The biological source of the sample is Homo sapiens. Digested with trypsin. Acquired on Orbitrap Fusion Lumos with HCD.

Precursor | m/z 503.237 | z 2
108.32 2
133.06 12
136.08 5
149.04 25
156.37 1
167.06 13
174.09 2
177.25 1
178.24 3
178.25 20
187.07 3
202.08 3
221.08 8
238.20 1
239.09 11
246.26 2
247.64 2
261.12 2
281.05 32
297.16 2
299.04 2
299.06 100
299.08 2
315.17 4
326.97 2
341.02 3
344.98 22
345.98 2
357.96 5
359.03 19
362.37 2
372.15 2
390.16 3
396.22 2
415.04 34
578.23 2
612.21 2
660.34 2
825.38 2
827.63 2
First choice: NSLLGMEGAN
Probability: 90%
Elemental formula: C40H68N12O16S | Theoretical neutral mass: 1004.4597 Da | Explained intensity: 9% | Cleavages seen: 5 of 9 | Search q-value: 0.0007 | Protein: Complement C1q subcomponent subunit B (C1QB, P02746) | Precursor neutral mass: 1004.459 Da | Stretches of unproven order: N1-S2, L4-M6, G8-A9
Fragment annotation:
133.06: y1
174.09: a2
187.07: y2-17
202.08: b2
261.12: y3
297.16: b3-18
315.17: b3
372.15: y4-18
390.16: y4